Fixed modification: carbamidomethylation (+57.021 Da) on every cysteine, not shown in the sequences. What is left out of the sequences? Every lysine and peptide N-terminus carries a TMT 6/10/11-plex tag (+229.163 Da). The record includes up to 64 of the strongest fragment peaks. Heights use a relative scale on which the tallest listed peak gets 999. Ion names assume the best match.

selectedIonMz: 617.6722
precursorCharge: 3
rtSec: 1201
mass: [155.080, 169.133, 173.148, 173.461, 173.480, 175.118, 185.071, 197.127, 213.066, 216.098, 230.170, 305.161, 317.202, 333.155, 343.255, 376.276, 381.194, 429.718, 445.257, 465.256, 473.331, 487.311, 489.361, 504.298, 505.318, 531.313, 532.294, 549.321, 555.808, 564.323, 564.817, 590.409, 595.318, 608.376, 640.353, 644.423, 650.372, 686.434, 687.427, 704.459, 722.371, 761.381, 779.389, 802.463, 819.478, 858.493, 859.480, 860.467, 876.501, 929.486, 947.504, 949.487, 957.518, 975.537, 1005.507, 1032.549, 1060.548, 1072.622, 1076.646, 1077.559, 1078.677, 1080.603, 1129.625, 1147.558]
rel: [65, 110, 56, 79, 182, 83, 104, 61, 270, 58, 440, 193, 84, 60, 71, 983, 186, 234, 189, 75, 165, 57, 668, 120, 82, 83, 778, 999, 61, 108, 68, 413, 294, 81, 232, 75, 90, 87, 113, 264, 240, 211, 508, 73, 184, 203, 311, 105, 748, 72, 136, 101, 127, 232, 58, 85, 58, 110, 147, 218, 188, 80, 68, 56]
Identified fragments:
376.276	y1
489.361	y2
590.409	y3
819.478	y5
876.501	y6
1072.622	y8
317.202	b1
445.257	b2
532.294	b3
722.371	b4
779.389	b5
1147.558	b9
687.427	y4-NH3
858.493	y6-H2O
859.480	y6-NH3
761.381	b5-H2O
504.298	a3
155.080	internal GP
169.133	internal PV-CO
197.127	internal PV
216.098	internal QS
230.170	whole tag
Match: SQSW[Trp->Kynurenin]GPVGDNTLK
Reliability: 90%
Could also be: none
Mods: oxidation to kynurenine on W4
Precursor mass error: +0.4 ppm
Intensity explained: 52%
Bonds covered: 11 of 12
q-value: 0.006
Neutral mass: 1849.995 Da

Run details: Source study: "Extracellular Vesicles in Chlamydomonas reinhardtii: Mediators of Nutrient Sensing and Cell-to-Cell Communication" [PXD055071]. Species of origin: Chlamydomonas reinhardtii. Experimental condition: material: extracellular vesicles from culture medium. Digest: trypsin. MS instrument: Orbitrap Fusion | fragmentation: HCD.